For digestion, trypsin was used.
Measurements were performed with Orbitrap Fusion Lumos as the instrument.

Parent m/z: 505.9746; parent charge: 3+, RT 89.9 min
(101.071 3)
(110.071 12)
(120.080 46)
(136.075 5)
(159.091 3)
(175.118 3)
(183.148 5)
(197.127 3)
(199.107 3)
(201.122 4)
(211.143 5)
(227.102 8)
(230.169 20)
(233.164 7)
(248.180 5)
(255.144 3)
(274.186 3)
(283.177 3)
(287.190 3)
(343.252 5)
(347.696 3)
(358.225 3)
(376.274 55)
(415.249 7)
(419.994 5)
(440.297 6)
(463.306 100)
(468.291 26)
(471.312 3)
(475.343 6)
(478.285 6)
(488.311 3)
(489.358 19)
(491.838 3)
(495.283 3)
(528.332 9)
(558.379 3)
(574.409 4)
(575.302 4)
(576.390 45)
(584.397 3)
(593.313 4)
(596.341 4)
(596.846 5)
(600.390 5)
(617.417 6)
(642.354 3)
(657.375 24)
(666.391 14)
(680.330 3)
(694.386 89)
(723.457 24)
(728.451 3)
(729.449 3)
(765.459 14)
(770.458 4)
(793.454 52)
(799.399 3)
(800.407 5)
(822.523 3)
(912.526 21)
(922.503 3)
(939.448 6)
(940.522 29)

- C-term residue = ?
  Lysine, K.

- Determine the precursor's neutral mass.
  Neutral mass = 3 × (m/z − 1.00728) = 1514.902 Da.

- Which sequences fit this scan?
  RTPLPEVFLSK(+229.16)
Confidence in the match: 99%

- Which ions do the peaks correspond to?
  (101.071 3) unassigned
(110.071 12) unassigned
(120.080 46) imm. F
(136.075 5) unassigned
(159.091 3) unassigned
(175.118 3) unassigned
(183.148 5) int. PL-CO
(197.127 3) unassigned
(199.107 3) int. TP
(201.122 4) int. LS
(211.143 5) int. PL
(227.102 8) int. PE
(230.169 20) intact tag
(233.164 7) unassigned
(248.180 5) unassigned
(255.144 3) unassigned
(274.186 3) unassigned
(283.177 3) b5++
(287.190 3) unassigned
(343.252 5) unassigned
(347.696 3) b6++
(358.225 3) unassigned
(376.274 55) y1
(415.249 7) unassigned
(419.994 5) unassigned
(440.297 6) a4
(463.306 100) y2
(468.291 26) b4
(471.312 3) unassigned
(475.343 6) unassigned
(478.285 6) unassigned
(488.311 3) unassigned
(489.358 19) unassigned
(491.838 3) unassigned
(495.283 3) unassigned
(528.332 9) unassigned
(558.379 3) y3-H2O
(574.409 4) unassigned
(575.302 4) unassigned
(576.390 45) y3
(584.397 3) unassigned
(593.313 4) unassigned
(596.341 4) unassigned
(596.846 5) unassigned
(600.390 5) unassigned
(617.417 6) unassigned
(642.354 3) unassigned
(657.375 24) unassigned
(666.391 14) a6
(680.330 3) unassigned
(694.386 89) b6
(723.457 24) y4
(728.451 3) unassigned
(729.449 3) unassigned
(765.459 14) a7
(770.458 4) unassigned
(793.454 52) b7
(799.399 3) unassigned
(800.407 5) unassigned
(822.523 3) y5
(912.526 21) a8
(922.503 3) b8-H2O
(939.448 6) unassigned
(940.522 29) b8

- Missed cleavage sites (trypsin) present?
  1 skipped, after R1.

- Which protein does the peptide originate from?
  Vitamin D-binding protein (GC, A0ABI7XRM3), residues 353 to 363.